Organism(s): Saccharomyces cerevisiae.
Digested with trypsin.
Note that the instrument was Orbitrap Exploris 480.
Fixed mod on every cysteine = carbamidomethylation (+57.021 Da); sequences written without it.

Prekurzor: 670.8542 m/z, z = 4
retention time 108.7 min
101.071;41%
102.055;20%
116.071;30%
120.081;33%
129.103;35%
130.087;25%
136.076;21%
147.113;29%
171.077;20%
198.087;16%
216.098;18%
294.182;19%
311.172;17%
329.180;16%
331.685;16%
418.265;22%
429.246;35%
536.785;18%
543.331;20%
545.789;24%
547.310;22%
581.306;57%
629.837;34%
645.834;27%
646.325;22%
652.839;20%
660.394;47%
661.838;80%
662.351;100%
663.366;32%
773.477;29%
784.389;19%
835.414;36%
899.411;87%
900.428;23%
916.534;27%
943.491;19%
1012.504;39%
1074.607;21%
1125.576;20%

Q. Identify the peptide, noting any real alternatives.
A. KPIHADPPSFAEQSTSAE(+14.02)ILETGIK
Probability correct: 0.90
Close rivals: none

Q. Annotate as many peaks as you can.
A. imm Q at 101.071, imm E at 102.055, imm F at 120.081, y1-H2O at 129.103, y1-NH3 at 130.087, y1 at 147.113, internal-QS-H2O at 198.087, internal-QS at 216.098, b6 2+ at 331.685, y4 at 418.265, b10-H2O 2+ at 536.785, b10 2+ at 545.789, y5 at 547.310, b11 2+ at 581.306, b12 2+ at 645.834, y6 at 660.394, y7 at 773.477, y8 at 916.534, b9 at 943.491, y10 at 1074.607

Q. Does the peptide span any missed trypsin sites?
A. No missed sites.

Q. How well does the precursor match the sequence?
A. Taking 670.8512 as the calculated m/z, the error equals +4.5 ppm.

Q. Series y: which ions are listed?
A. y1, y4, y5, y6, y7, y8 and y10.